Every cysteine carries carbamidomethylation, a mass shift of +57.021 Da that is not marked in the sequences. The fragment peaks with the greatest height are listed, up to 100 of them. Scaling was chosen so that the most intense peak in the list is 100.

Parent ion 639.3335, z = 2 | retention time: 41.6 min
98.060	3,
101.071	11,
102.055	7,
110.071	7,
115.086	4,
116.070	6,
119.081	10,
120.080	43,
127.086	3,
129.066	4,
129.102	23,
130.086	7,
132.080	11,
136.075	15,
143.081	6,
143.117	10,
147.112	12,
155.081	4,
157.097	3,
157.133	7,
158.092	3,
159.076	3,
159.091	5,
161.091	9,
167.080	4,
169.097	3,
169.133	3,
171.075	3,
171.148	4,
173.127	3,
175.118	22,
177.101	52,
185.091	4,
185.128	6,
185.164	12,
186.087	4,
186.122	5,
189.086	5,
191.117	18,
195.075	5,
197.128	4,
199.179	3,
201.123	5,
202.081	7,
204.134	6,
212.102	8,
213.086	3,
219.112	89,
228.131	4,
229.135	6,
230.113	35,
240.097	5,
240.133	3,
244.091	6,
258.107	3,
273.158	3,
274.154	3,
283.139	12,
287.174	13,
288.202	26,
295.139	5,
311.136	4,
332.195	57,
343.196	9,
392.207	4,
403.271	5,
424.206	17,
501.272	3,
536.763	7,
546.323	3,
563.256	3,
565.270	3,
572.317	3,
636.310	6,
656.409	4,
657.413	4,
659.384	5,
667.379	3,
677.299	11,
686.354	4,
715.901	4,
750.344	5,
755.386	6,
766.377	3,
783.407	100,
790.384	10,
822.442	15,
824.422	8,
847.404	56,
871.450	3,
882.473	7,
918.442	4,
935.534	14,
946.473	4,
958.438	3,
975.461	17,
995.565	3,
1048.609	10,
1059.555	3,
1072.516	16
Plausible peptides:
- FALVPNAAM(+15.99)TAR, probability 90%
Formula: C56H92N16O16S | Calculated monoisotopic mass: 1276.6598 Da | Precursor error: -5.7 ppm | Intensity explained: 43% | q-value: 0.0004 | Protein: SAP domain-containing protein (PHATRDRAFT_43037, B7FQE7) | Protein's organism: Phaeodactylum tricornutum | Precursor neutral mass: 1276.652 Da | Residues whose order the peaks leave open: F1-A2, P5-N6, A8-A11
Assigned peaks: {"175.12": "y1", "565.27": "y5", "636.31": "y6", "847.40": "y8", "424.21": "y8^2", "946.47": "y9", "1059.56": "y10", "219.11": "b2", "332.20": "b3", "158.09": "y1-17", "501.27": "y5-64", "572.32": "y6-64", "686.35": "y7-64", "783.41": "y8-64", "392.21": "y8-64^2", "882.47": "y9-64", "191.12": "a2", "283.14": "int PNA", "120.08": "immonium F"}

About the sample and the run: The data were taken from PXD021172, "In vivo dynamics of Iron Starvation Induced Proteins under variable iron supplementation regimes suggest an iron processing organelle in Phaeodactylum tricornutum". Species sampled: Phaeodactylum tricornutum. The enzyme used for digestion was trypsin. Instrument used: Q Exactive Plus.